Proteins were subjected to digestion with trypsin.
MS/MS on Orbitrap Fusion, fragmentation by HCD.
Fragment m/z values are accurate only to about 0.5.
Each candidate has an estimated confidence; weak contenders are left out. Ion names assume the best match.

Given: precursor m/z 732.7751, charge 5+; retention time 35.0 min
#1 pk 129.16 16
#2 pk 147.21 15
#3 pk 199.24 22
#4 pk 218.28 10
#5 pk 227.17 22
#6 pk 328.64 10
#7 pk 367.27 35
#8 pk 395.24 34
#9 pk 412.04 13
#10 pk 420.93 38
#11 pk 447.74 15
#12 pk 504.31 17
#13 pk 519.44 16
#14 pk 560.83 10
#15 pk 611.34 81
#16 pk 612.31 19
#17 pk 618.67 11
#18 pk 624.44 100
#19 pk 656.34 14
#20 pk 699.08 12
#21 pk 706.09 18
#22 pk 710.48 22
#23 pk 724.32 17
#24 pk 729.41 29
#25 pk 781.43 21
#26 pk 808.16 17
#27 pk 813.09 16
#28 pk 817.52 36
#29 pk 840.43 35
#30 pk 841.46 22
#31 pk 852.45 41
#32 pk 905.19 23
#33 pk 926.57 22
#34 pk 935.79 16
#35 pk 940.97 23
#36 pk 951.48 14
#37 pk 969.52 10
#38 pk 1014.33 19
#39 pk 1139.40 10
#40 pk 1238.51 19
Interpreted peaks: {"y8++": 420.93, "a4+": 367.27, "y8+": 840.43, "b4+": 395.24, "prec-H2O^5": 729.41, "b25+++": 940.97, "y16++": 905.19, "y8+ iso1": 841.46, "b17++": 926.57, "b12+": 1238.51, "y21+++": 808.16, "y1-H2O+": 129.16, "y5+": 519.44, "y1+": 147.21, "y6+": 656.34, "b11+": 1139.40, "y6++": 328.64, "y2+": 218.28}
Leading candidate: LSGHPEFEAGNVHTDFIPQHHKDLLPSHSTIAK
Reliability: high, 90%
Close rivals: none close
Formula: C164H247N47O49
Calculated monoisotopic mass: 3658.8281 Da
Precursor mass error: +3.0 ppm
Share of listed intensity explained: 41%
Species: Mus musculus
Observed mass: 3658.839 Da